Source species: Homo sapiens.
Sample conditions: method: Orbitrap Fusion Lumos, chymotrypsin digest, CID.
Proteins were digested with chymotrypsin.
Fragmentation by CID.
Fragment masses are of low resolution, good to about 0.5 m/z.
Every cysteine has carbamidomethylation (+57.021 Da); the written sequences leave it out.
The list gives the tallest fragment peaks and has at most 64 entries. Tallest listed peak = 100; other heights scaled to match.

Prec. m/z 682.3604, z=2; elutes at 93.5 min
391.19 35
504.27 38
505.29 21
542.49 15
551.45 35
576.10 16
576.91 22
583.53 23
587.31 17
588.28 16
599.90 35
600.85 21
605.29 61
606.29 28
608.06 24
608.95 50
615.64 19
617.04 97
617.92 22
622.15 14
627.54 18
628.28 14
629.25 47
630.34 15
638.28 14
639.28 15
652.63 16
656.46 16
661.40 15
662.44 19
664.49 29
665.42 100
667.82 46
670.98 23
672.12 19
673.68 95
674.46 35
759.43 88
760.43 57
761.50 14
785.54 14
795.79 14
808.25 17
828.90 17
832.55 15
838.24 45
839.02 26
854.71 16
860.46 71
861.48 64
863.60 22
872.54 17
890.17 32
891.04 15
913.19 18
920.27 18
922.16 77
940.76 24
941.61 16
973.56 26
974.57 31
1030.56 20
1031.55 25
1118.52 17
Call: DFQITPKTVSN[Deamidated]L
Assignment confidence: favoured, 75%
Observed mass: 1362.706 Da
Fragment annotation:
391.19: b3
504.27: b4
551.45: y10(2+)
587.31: b5-H2O
605.29: b5
606.29: b5+i
617.04: b11(2+)
662.44: y6
673.68: parent-H2O(2+)
759.43: y7
860.46: y8
973.56: y9
1030.56: b9